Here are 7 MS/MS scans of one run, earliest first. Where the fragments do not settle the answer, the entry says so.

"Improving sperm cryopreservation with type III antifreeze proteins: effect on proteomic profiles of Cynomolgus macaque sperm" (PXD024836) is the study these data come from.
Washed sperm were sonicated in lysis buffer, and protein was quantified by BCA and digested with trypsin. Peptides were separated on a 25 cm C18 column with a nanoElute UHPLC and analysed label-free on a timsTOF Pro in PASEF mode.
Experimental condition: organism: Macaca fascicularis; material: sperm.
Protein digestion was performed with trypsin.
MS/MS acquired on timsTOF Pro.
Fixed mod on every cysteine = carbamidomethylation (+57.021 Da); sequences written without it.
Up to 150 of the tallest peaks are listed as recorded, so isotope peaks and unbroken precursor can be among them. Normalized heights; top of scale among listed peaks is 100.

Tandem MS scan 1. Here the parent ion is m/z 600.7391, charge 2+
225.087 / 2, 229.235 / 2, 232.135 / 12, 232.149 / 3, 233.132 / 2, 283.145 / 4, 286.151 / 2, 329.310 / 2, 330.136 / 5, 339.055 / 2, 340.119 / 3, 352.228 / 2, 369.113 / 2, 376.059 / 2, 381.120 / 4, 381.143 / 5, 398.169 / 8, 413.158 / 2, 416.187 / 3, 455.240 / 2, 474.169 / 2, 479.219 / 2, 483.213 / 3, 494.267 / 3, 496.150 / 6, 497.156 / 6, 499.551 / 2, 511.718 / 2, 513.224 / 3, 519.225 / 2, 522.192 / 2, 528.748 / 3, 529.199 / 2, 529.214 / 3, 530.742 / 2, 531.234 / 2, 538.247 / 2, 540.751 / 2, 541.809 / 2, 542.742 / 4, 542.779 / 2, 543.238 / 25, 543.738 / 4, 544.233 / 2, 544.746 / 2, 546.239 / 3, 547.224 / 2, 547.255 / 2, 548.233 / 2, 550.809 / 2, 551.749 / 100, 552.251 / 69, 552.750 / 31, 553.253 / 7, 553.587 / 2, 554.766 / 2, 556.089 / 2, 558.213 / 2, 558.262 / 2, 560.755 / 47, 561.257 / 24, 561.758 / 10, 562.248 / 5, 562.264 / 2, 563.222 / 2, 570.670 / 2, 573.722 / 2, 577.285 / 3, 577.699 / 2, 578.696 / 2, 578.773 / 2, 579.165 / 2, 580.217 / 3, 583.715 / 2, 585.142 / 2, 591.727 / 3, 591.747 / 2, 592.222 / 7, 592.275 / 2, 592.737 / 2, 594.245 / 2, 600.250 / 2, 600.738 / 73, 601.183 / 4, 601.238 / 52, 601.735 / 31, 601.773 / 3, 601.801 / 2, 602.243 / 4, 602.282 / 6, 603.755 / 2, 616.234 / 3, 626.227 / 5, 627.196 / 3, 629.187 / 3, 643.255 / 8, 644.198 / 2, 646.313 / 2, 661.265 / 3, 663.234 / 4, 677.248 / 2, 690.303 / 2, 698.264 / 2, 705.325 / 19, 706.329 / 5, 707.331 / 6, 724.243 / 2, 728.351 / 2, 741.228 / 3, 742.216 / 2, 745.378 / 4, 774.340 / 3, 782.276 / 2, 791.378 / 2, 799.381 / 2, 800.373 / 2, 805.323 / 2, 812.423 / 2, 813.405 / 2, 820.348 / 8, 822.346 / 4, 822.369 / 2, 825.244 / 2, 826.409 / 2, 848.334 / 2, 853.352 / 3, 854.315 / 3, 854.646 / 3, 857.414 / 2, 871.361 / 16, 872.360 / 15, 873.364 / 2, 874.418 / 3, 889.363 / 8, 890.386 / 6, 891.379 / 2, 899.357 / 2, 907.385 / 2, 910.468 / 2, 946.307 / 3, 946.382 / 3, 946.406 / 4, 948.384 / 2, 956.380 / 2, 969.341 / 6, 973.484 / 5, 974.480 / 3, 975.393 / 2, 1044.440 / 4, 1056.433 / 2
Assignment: RGS[Phospho]DMNLDGR
Certainty: 95%
Modifications: phosphorylation on S3
Calculated monoisotopic mass: 1199.4754 Da
Share of listed intensity explained: 57%
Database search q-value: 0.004
Order not fixed by the main ion series: R1-S3, G9-R10
Fragment annotation: 232.135 -> y2; 283.145 -> b3-H3PO4; 330.136 -> y3-NH3; 381.120 -> b3; 398.169 -> b4-H3PO4; 496.150 -> b4; 529.214 -> b5-H3PO4; 551.749 -> prec-H3PO4²⁺; 552.251 -> prec-H3PO4²⁺ 13C; 552.750 -> prec-H3PO4²⁺ 13C2; 553.253 -> prec-H3PO4²⁺ 13C3; 591.747 -> prec-H2O²⁺; 592.222 -> prec-NH3²⁺; 600.738 -> prec²⁺; 601.238 -> prec²⁺ 13C; 601.735 -> prec²⁺ 13C2; 627.196 -> b5; 643.255 -> b6-H3PO4; 705.325 -> y6; 706.329 -> y6 13C; 741.228 -> b6; 820.348 -> y7; 854.315 -> b7; 871.361 -> b8-H3PO4; 872.360 -> b8-H3PO4 13C; 873.364 -> b8-H3PO4 13C2; 889.363 -> y8-H3PO4; 946.406 -> y9-H3PO4; 969.341 -> b8

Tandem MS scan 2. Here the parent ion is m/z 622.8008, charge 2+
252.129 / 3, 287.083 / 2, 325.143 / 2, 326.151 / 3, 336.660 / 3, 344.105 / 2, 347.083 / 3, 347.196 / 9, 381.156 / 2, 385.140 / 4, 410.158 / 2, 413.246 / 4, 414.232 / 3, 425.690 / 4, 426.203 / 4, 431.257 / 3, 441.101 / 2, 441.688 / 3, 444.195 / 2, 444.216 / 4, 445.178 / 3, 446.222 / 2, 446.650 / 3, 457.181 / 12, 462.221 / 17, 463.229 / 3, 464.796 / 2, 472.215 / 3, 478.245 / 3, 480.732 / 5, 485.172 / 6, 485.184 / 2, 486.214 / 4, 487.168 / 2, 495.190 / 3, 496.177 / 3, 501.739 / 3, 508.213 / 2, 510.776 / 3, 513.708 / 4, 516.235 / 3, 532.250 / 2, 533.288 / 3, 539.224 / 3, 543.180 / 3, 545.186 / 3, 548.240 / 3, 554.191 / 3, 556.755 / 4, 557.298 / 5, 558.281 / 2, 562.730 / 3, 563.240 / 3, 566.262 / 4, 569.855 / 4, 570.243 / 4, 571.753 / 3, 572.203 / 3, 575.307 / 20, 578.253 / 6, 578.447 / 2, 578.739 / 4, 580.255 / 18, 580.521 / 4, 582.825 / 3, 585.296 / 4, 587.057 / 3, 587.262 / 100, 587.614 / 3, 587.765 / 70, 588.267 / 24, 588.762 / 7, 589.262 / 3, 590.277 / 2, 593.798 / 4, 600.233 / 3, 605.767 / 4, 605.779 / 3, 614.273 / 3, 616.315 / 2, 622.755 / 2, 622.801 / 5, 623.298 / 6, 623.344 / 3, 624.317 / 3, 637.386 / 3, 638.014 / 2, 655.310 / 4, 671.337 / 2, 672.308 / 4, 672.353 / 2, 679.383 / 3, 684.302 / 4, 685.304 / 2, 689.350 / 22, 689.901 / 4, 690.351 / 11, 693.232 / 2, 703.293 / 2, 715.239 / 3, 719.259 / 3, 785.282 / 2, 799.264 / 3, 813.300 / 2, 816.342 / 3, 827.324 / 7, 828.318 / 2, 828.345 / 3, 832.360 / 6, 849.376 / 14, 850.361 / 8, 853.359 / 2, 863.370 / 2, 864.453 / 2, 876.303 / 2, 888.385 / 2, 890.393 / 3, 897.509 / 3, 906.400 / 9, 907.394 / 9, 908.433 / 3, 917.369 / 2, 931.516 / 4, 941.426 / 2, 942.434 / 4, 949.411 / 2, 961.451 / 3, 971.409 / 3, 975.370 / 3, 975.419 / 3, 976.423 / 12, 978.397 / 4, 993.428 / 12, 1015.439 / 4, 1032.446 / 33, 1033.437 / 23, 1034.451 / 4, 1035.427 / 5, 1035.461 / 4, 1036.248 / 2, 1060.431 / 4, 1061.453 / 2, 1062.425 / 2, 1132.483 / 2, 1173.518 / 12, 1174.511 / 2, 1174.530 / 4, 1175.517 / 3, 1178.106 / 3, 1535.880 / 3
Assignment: unidentified

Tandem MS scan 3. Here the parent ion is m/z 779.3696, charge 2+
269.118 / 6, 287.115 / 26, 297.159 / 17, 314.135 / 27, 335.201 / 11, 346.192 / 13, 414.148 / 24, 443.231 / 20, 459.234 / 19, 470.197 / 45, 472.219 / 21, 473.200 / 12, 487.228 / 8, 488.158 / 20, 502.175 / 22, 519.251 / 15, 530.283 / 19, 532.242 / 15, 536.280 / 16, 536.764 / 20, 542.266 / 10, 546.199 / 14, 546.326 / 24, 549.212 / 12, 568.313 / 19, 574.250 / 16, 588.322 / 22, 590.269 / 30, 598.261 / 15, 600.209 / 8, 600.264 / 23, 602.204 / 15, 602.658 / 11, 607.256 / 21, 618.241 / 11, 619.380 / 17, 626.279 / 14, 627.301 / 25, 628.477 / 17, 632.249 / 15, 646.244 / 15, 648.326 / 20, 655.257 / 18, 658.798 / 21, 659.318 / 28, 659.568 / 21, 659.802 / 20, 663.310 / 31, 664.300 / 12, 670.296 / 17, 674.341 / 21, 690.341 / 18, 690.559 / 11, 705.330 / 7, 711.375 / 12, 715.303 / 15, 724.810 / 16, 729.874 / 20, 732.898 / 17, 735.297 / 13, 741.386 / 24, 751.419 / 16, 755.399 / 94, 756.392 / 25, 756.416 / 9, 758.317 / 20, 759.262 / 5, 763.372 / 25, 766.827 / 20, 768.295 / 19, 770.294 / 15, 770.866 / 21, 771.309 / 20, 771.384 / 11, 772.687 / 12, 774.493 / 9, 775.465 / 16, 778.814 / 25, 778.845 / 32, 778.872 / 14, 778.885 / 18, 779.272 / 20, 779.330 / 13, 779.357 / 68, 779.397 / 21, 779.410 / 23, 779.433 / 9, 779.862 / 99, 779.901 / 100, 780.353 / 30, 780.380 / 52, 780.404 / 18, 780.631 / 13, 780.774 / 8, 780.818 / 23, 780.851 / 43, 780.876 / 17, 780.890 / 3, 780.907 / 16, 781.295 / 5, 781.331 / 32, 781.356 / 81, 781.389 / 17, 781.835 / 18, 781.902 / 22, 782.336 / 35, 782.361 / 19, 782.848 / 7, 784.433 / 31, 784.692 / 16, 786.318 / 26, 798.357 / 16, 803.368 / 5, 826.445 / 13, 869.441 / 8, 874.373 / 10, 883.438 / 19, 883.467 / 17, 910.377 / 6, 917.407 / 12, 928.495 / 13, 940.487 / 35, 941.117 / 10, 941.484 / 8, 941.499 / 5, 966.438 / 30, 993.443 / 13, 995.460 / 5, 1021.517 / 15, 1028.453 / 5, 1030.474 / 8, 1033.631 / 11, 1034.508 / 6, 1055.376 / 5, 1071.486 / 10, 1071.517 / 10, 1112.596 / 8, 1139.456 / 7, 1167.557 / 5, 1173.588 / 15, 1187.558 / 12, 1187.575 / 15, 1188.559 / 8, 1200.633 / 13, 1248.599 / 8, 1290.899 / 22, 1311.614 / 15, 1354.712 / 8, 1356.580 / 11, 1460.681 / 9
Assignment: ALGMNMGGAPAGPAGTGK
Certainty: 90%
Modifications: none
Calculated monoisotopic mass: 1556.7439 Da
Share of listed intensity explained: 14%
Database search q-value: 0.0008
Order not fixed by the main ion series: A1-G3, M4-N5, P10-G12, P13-K18
Fragment annotation: 459.234 -> a5; 470.197 -> b5-NH3; 487.228 -> b5; 530.283 -> y6; 600.264 -> b6-H2O; 658.798 -> y15²⁺; 715.303 -> b8-NH3; 755.399 -> y9; 770.866 -> prec-NH3²⁺; 786.318 -> b9-NH3; 826.445 -> y10; 883.467 -> y11; 940.487 -> y12; 941.484 -> y12 13C; 941.499 -> y12 13C; 1028.453 -> b12; 1071.517 -> y13; 1167.557 -> y14-H2O; 1356.580 -> y16-NH3

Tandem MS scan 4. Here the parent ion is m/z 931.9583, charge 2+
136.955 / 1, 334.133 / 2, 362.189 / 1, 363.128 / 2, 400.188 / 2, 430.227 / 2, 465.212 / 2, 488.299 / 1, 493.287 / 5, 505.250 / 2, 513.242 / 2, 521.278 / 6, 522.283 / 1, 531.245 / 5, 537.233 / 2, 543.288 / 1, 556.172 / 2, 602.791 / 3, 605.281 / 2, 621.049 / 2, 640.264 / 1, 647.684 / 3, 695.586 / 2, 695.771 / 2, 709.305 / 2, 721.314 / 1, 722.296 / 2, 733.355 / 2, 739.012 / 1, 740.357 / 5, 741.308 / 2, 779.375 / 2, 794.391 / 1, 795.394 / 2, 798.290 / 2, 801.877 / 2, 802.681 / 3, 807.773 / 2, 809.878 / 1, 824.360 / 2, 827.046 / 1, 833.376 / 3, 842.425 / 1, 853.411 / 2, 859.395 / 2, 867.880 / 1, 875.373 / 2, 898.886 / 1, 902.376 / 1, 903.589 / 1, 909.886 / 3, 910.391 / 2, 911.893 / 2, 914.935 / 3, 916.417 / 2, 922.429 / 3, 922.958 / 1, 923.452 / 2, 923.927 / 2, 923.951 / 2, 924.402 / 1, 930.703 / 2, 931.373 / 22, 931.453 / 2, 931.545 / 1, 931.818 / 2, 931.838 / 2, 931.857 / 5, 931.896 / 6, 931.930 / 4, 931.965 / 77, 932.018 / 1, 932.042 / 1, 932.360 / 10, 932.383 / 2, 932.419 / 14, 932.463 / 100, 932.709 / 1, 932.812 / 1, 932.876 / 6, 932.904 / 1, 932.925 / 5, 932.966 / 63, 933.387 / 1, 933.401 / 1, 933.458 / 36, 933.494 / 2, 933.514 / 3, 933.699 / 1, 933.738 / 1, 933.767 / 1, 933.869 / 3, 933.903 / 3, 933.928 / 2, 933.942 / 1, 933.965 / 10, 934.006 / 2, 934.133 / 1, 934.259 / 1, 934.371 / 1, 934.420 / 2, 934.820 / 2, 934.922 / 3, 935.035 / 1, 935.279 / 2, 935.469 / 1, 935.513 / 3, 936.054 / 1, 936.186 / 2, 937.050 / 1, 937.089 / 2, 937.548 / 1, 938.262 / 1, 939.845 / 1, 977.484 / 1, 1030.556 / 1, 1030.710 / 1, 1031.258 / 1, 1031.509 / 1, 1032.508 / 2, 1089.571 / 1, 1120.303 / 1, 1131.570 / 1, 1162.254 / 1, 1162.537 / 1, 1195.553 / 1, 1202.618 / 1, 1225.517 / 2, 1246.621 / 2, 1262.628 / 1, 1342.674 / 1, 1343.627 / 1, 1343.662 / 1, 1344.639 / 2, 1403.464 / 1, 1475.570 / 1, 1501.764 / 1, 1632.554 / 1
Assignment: no peptide assigned

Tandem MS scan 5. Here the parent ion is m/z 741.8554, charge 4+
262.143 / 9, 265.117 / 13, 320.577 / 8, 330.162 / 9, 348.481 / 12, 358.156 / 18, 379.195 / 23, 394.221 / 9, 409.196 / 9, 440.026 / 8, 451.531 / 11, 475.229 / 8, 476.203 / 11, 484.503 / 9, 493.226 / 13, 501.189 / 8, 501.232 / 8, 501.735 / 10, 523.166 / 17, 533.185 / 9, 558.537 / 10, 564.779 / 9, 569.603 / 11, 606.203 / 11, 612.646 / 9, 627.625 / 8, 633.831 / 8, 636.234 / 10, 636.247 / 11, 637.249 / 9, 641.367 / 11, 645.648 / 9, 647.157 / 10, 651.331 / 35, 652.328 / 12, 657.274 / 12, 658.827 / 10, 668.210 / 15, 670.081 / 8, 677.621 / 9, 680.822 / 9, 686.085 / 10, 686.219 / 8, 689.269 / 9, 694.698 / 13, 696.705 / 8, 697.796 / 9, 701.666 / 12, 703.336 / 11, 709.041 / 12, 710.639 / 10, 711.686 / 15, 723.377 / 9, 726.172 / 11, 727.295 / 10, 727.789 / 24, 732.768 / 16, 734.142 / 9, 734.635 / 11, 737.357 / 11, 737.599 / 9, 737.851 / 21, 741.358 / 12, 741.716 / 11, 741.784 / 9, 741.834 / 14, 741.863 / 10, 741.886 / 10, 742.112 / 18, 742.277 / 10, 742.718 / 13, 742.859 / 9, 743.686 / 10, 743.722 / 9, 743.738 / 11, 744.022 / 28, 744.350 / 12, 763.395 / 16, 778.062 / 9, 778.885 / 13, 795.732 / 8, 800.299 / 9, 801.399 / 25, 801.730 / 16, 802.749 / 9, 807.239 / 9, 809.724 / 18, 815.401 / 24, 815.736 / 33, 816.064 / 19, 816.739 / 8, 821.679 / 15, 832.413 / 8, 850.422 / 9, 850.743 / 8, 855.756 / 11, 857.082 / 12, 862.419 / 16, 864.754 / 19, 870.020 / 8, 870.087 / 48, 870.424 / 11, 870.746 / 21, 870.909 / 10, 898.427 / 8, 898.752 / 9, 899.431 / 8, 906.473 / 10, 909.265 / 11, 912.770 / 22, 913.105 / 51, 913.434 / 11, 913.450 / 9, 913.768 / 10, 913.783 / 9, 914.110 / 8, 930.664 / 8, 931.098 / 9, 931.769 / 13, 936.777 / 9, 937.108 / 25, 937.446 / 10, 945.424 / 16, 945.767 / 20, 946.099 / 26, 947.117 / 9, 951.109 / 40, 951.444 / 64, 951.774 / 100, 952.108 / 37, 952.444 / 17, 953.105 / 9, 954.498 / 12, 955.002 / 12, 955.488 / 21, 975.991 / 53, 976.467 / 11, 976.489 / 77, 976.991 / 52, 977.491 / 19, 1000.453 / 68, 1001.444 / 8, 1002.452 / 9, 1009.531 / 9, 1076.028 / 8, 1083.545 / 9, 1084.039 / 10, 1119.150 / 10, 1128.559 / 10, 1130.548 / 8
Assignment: IDEYDYSKPIQGQQK[Carbamyl]KPFEEHWR
Certainty: 30%
Fragment annotation: 330.162 -> a3; 358.156 -> b3; 379.195 -> int YSK; 523.166 -> int DEYD; 564.779 -> y8²⁺; 636.247 -> b5; 637.249 -> b5 13C; 737.357 -> prec-H2O⁴⁺; 737.599 -> prec-NH3⁴⁺; 737.851 -> prec-NH3⁴⁺ 13C; 815.401 -> y19³⁺; 815.736 -> y19³⁺ 13C; 816.064 -> y19³⁺ 13C2; 862.419 -> y13-NH3²⁺; 912.770 -> y21³⁺; 913.105 -> y21³⁺ 13C; 913.434 -> y21³⁺ 13C2; 913.768 -> y21³⁺ 13C3; 951.109 -> y22³⁺; 951.444 -> y22³⁺ 13C; 951.774 -> y22³⁺ 13C2; 952.108 -> y22³⁺ 13C3; 975.991 -> y15²⁺; 976.489 -> y15²⁺ 13C; 976.991 -> y15²⁺ 13C2; 977.491 -> y15²⁺ 13C3; 1000.453 -> y7; 1083.545 -> y17²⁺; 1084.039 -> y17²⁺ 13C; 1128.559 -> y8

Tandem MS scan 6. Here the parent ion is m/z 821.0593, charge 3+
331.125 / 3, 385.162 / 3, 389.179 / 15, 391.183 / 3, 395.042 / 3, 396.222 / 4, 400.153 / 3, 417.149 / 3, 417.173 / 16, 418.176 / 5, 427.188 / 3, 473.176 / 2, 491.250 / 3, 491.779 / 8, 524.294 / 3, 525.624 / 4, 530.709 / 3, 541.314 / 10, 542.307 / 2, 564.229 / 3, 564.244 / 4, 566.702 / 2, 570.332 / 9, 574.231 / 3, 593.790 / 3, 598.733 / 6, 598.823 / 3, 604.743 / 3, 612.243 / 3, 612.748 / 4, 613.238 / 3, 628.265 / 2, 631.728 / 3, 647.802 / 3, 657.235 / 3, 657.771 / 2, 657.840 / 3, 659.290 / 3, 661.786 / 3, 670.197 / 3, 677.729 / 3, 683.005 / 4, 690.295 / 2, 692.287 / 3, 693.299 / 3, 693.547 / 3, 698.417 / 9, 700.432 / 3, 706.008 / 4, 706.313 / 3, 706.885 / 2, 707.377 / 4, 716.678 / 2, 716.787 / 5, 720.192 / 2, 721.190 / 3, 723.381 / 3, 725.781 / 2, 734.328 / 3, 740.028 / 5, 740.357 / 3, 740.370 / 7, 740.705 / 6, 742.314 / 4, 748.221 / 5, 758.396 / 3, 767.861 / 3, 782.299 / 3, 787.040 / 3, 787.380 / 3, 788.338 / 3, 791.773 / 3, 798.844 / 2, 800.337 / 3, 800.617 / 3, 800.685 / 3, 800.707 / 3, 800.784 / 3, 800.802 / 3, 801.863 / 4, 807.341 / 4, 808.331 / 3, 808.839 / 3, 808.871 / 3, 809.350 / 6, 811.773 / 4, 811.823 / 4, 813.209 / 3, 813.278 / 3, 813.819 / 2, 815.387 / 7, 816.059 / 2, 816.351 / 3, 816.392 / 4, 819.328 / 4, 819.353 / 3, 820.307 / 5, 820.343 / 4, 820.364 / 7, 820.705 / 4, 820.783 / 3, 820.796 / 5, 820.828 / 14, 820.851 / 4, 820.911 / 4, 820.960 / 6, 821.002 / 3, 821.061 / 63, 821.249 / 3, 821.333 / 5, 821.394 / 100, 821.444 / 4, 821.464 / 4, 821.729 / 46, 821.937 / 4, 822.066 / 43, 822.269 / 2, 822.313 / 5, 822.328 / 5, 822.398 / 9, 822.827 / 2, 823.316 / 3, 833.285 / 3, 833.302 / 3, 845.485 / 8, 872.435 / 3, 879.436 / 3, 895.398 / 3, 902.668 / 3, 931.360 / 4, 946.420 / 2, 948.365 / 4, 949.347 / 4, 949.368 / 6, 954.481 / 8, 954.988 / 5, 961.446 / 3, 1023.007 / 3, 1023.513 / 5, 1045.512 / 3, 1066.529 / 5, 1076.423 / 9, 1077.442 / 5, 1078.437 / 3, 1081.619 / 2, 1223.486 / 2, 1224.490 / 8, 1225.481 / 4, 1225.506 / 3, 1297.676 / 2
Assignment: NESSHYDLAFTDVHFKPGQIR
Certainty: 80%
Fragment annotation: 331.125 -> b3; 400.153 -> b4-H2O; 417.149 -> b7²⁺; 491.779 -> y8²⁺; 541.314 -> y9²⁺; 570.332 -> y5; 574.231 -> b10-NH3²⁺; 598.823 -> y10²⁺; 698.417 -> y6; 740.028 -> y19³⁺; 740.357 -> y19³⁺ 13C; 758.396 -> y13²⁺; 800.337 -> b14-NH3²⁺; 815.387 -> prec-NH3³⁺; 821.061 -> prec³⁺; 821.394 -> prec³⁺ 13C; 821.729 -> prec³⁺ 13C2; 822.066 -> prec³⁺ 13C3; 833.302 -> b7; 845.485 -> y7; 946.420 -> b16²⁺; 1081.619 -> y9; 1297.676 -> y11

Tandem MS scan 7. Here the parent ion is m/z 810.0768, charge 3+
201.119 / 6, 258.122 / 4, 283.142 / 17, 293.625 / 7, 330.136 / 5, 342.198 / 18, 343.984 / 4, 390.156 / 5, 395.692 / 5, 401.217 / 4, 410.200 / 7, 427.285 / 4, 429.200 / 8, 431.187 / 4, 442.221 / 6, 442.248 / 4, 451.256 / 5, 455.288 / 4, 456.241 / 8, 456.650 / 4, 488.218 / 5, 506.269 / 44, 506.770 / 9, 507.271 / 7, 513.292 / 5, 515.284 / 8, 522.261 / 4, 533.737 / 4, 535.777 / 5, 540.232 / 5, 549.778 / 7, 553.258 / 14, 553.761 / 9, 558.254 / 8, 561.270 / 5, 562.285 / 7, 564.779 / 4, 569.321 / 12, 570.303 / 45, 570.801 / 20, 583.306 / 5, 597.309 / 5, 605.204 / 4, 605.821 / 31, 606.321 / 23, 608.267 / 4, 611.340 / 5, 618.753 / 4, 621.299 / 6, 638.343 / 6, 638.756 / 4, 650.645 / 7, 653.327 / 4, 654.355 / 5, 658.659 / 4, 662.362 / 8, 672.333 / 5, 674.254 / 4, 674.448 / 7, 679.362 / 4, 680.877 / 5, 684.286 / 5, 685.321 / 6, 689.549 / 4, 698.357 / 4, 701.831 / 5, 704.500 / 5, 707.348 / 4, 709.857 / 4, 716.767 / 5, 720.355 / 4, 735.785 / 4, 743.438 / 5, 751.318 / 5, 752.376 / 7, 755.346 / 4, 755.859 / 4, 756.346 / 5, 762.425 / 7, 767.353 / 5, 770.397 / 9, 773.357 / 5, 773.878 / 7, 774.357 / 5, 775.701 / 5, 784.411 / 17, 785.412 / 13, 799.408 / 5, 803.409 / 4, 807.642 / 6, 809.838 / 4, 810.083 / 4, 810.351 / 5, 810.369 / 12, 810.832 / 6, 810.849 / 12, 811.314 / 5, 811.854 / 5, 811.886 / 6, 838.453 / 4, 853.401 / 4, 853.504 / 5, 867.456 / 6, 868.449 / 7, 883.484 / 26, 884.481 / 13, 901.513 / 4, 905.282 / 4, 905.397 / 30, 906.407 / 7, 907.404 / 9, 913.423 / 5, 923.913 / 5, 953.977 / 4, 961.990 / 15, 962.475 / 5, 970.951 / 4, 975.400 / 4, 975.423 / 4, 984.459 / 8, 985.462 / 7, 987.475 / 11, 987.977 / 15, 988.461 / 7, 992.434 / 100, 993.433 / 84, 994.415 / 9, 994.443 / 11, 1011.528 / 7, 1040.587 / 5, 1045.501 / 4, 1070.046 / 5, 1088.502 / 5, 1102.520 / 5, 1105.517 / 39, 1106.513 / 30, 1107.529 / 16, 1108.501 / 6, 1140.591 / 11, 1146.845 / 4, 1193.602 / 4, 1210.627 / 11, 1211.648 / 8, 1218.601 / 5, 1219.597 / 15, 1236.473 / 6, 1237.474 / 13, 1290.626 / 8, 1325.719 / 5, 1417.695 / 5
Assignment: ILDINSQVQQALLSDT[Dehydrated]SNPAYR
Certainty: 45%
Not ruled out: ILDINSQVQQALLSDTS[Dehydrated]NPAYR, 30%; ILDINSQVQQALLSD[Dehydrated]TSNPAYR, 15%
Fragment annotation, assuming the first: 330.136 -> int NSQ; 342.198 -> b3; 395.692 -> y7²⁺; 427.285 -> a4; 455.288 -> b4; 456.241 -> int LDIN; 506.269 -> y4; 507.271 -> y4 13C; 553.258 -> y10²⁺; 553.761 -> y10²⁺ 13C; 569.321 -> b5; 638.343 -> b6-H2O; 707.348 -> y6; 773.357 -> y7-NH3; 784.411 -> b7; 785.412 -> b7 13C; 810.083 -> prec³⁺; 883.484 -> b8; 884.481 -> b8 13C; 905.397 -> y8; 906.407 -> y8 13C; 975.400 -> y9-NH3; 987.475 -> y18²⁺; 987.977 -> y18²⁺ 13C; 992.434 -> y9; 993.433 -> y9 13C; 994.443 -> y9 13C2; 1011.528 -> b9; 1088.502 -> y10-NH3; 1105.517 -> y10; 1106.513 -> y10 13C; 1193.602 -> b11-NH3; 1210.627 -> b11; 1218.601 -> y11; 1417.695 -> y13